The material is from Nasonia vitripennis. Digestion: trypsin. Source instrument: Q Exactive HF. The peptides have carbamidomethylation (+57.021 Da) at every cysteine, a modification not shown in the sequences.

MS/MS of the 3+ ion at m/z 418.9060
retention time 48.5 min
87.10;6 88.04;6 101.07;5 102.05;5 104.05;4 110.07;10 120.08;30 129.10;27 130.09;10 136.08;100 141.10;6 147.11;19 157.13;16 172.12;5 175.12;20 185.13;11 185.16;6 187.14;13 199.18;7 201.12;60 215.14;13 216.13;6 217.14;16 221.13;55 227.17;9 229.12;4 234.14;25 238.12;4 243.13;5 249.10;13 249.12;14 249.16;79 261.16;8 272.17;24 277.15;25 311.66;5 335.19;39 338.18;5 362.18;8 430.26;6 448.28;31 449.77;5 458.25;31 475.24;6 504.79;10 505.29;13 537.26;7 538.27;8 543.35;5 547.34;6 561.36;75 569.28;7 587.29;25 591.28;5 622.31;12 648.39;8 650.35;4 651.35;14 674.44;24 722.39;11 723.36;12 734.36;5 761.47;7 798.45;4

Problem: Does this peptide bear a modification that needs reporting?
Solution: No, none to report.

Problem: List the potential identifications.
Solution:
- DIQHLTVLTSK (0.99)

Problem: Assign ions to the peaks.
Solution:
* 88.04 = a1+
* 101.07 = Imm-Q
* 110.07 = Imm-H
* 129.10 = y1-H2O+
* 130.09 = y1-NH3+
* 147.11 = y1+
* 201.12 = a2+
* 216.13 = y2-H2O+
* 229.12 = b2+
* 234.14 = y2+
* 335.19 = y3+
* 430.26 = y4-H2O+
* 448.28 = y4+
* 449.77 = y8++
* 504.79 = y9-H2O++
* 505.29 = y9-NH3++
* 547.34 = y5+
* 648.39 = y6+
* 761.47 = y7+

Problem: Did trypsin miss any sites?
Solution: Zero missed sites.

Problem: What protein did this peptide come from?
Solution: Neuroendocrine convertase 2 (A0A7M7Q560), residues 463 to 473.

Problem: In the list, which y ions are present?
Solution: y1, y2, y3, y4, y5, y6, y7 and y8.

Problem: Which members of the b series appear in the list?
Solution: b2.